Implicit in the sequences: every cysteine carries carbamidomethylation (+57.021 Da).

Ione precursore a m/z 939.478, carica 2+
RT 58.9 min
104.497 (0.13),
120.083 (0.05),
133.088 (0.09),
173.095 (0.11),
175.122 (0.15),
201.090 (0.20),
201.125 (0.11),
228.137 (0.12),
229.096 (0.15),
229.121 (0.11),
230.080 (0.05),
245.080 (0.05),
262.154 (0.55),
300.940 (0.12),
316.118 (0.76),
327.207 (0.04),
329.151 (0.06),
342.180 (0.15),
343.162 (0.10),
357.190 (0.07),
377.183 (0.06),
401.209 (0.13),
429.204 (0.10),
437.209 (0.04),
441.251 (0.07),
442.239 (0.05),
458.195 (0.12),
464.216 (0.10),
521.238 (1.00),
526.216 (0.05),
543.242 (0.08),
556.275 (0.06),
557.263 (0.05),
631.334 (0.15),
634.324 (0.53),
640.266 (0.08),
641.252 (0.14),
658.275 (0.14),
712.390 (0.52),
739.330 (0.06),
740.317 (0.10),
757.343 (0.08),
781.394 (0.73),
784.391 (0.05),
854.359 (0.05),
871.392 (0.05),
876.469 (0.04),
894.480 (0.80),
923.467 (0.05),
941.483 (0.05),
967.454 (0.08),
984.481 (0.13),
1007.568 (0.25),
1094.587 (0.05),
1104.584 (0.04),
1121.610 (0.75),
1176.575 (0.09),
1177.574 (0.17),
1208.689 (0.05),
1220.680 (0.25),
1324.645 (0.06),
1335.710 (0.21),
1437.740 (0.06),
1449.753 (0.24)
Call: AEDLNDVNILFIGSDSR
Conf.: secure
Modified residues: none; Monoisotopic mass: 1876.9167 Da; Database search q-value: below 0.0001; Order taken from the database: A1-E2
Assigned peaks:
104.497 (0.13) (n/a),
120.083 (0.05) (imm. F),
133.088 (0.09) (n/a),
173.095 (0.11) (a2),
175.122 (0.15) (y1),
201.090 (0.20) (b2),
201.125 (0.11) (int(DL-CO)),
228.137 (0.12) (int(LN)),
229.096 (0.15) (n/a),
229.121 (0.11) (int(DL)),
230.080 (0.05) (int(ND)),
245.080 (0.05) (int(ED)),
262.154 (0.55) (y2),
300.940 (0.12) (n/a),
316.118 (0.76) (b3),
327.207 (0.04) (int(VNI)),
329.151 (0.06) (int(NDV)),
342.180 (0.15) (n/a),
343.162 (0.10) (n/a),
357.190 (0.07) (n/a),
377.183 (0.06) (y3),
401.209 (0.13) (a4),
429.204 (0.10) (b4),
437.209 (0.04) (n/a),
441.251 (0.07) (n/a),
442.239 (0.05) (int(LNDV)),
458.195 (0.12) (int(DLND)),
464.216 (0.10) (y4),
521.238 (1.00) (y5),
526.216 (0.05) (b5-NH3),
543.242 (0.08) (n/a),
556.275 (0.06) (n/a),
557.263 (0.05) (n/a),
631.334 (0.15) (n/a),
634.324 (0.53) (y6),
640.266 (0.08) (b6-H2O),
641.252 (0.14) (b6-NH3),
658.275 (0.14) (b6),
712.390 (0.52) (n/a),
739.330 (0.06) (b7-H2O),
740.317 (0.10) (b7-NH3),
757.343 (0.08) (b7),
781.394 (0.73) (y7),
784.391 (0.05) (n/a),
854.359 (0.05) (b8-NH3),
871.392 (0.05) (b8),
876.469 (0.04) (y8-H2O),
894.480 (0.80) (y8),
923.467 (0.05) (n/a),
941.483 (0.05) (n/a),
967.454 (0.08) (b9-NH3),
984.481 (0.13) (b9),
1007.568 (0.25) (y9),
1094.587 (0.05) (n/a),
1104.584 (0.04) (y10-NH3),
1121.610 (0.75) (y10),
1176.575 (0.09) (n/a),
1177.574 (0.17) (n/a),
1208.689 (0.05) (n/a),
1220.680 (0.25) (y11),
1324.645 (0.06) (n/a),
1335.710 (0.21) (y12),
1437.740 (0.06) (n/a),
1449.753 (0.24) (y13)

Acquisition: Sample conditions: material: bacterial cells; medium: meat simulation medium; time: exponential growth phase. Protein cleavage by trypsin. Acquired on Q Exactive HF-X with HCD.